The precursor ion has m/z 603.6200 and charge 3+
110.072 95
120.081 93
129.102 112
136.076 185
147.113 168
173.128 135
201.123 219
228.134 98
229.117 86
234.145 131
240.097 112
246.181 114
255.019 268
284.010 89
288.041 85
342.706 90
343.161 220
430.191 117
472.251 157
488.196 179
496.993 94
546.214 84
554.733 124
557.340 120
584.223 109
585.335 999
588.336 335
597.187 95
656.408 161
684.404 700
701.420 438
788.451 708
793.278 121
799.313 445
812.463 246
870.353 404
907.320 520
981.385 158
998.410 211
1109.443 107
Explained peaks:
110.072	Imm-H
120.081	Imm-F
129.102	y1-H2O
136.076	Imm-Y
147.113	y1
173.128	internal-LS-CO
201.123	internal-LS
228.134	internal-NL
229.117	internal-DL
246.181	y2
343.161	internal-DNL
430.191	b3-H2O
588.336	y5
701.420	y6
788.451	y7
793.278	b6
907.320	b7
Peptide matches:
#1 YFHDDDNLSLNDLVK picked at isotope +1	very likely, 90%
Monoisotopic mass: 1806.8424 Da; Share of listed intensity explained: 42%; Protein's organism: Homo sapiens

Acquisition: organism=Homo sapiens. The proteins underwent trypsin digestion. Ions fragmented via HCD.